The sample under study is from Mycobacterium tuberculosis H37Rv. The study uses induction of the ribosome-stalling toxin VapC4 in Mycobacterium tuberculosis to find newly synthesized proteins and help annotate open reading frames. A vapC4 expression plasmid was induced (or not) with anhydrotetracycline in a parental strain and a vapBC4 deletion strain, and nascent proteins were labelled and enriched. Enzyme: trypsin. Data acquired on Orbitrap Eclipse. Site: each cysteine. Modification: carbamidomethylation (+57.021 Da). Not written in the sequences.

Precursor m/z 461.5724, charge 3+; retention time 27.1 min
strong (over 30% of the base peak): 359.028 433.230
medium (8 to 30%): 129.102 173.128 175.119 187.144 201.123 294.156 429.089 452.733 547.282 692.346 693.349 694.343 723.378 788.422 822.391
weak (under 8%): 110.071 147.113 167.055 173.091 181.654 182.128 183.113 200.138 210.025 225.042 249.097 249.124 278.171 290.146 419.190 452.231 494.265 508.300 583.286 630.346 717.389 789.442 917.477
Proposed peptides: {"SIQHEAGIKEDR": "99%"}
Formula: C57H95N19O21
Calculated mass: 1381.6950 Da
Precursor error: +0.3 ppm
Cleavages seen: 8 of 11
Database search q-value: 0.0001
Species: Mycobacterium tuberculosis
Measured neutral mass: 1381.695 Da
Order not shown by the fragments: S1-I2, Q3-H4, G7-I8
Assignments:
* 175.12 = y1
* 290.15 = y2
* 419.19 = y3
* 547.28 = y4
* 717.39 = y6
* 788.42 = y7
* 917.48 = y8
* 201.12 = b2
* 583.29 = y10-NH3(2+)
* 183.11 = b2-H2O
* 173.13 = a2
* 110.07 = immonium H